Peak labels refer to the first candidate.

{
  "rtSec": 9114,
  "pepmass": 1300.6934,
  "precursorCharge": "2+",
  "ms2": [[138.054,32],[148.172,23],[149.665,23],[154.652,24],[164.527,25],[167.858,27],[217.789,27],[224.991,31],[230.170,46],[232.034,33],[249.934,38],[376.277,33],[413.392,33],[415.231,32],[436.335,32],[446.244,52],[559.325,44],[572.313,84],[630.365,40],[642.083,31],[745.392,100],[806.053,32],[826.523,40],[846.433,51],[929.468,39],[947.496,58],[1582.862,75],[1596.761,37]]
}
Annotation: 230.170 = whole tag, 446.244 = b2, 559.325 = b3, 572.313 = y5, 630.365 = b4, 745.392 = b5, 846.433 = b6, 929.468 = b7-18, 947.496 = b7, 1582.862 = y14
Suggested sequence: [TMT6plex]-ESLADTTAPSLINIMIEPQATR
Certainty: 90%
Lower-ranked matches: -
Modified residues: a TMT 6/10/11-plex tag on the N-terminus; Bonds covered: 8 of 21; From protein: 2-hydroxyacyl-CoA lyase (HACL1, A0ABI7ZXF7); Organism: Felis catus; Observed mass: 2599.372 Da

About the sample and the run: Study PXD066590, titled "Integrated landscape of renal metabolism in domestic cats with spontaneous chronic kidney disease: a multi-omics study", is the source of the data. Source species: Felis catus. Conditions of this sample: material: kidney cortex. Protease for the digest: trypsin. Spectrometer: Orbitrap Fusion Lumos.